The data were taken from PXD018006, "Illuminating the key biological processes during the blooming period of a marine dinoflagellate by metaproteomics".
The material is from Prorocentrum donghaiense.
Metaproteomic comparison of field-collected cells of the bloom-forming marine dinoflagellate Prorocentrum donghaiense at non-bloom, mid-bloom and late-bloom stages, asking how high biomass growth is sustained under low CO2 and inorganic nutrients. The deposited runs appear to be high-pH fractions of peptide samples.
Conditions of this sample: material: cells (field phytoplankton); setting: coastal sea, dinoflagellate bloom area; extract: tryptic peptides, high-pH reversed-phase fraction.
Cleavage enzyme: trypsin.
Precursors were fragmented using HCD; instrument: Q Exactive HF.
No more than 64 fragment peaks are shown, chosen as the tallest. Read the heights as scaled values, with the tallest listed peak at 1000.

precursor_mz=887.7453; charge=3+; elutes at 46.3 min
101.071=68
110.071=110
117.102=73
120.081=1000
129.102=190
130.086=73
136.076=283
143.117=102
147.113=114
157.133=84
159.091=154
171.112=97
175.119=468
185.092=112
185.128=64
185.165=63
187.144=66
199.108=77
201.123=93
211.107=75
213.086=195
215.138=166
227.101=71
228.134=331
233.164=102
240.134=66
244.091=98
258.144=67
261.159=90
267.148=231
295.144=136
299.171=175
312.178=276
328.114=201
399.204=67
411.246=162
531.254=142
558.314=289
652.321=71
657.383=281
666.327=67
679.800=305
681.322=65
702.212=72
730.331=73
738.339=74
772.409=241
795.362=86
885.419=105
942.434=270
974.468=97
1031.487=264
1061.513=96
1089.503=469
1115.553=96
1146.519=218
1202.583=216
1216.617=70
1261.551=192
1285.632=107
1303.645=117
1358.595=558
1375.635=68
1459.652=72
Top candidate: FFED(+14.02)KGFGFITPDDGSDDVFVHR
P(correct): 40%
Lower-ranked matches: FFE(+14.02)DKGFGFITPDDGSDDVFVHR (prob. 25%); FFEDK(+14.02)GFGFITPDDGSDDVFVHR (prob. 20%)
Fragment assignments for the leading candidate:
101.071=68 (none)
110.071=110 (H immonium)
117.102=73 (none)
120.081=1000 (F immonium)
129.102=190 (none)
130.086=73 (none)
136.076=283 (none)
143.117=102 (none)
147.113=114 (none)
157.133=84 (none)
159.091=154 (none)
171.112=97 (TP-CO internal)
175.119=468 (y1+)
185.092=112 (PD-CO internal)
185.128=64 (none)
185.165=63 (none)
187.144=66 (IT-CO internal)
199.108=77 (TP internal)
201.123=93 (none)
211.107=75 (none)
213.086=195 (PD internal)
215.138=166 (IT internal)
227.101=71 (none)
228.134=331 (none)
233.164=102 (FI-CO internal)
240.134=66 (none)
244.091=98 (none)
258.144=67 (D(+14.02)K internal)
261.159=90 (FI internal)
267.148=231 (a2+)
295.144=136 (b2+)
299.171=175 (none)
312.178=276 (y2+)
328.114=201 (PDD internal)
399.204=67 (none)
411.246=162 (y3+)
531.254=142 (none)
558.314=289 (y4+)
652.321=71 (b11++)
657.383=281 (y5+)
666.327=67 (none)
679.800=305 (y12++)
681.322=65 (b5+)
702.212=72 (none)
730.331=73 (y13++)
738.339=74 (b6+)
772.409=241 (y6+)
795.362=86 (none)
885.419=105 (b7+)
942.434=270 (b8+)
974.468=97 (y8+)
1031.487=264 (y9+)
1061.513=96 (a9+)
1089.503=469 (b9+)
1115.553=96 (none)
1146.519=218 (y10+)
1202.583=216 (b10+)
1216.617=70 (none)
1261.551=192 (y11+)
1285.632=107 (b11-H2O+)
1303.645=117 (b11+)
1358.595=558 (y12+)
1375.635=68 (none)
1459.652=72 (y13+)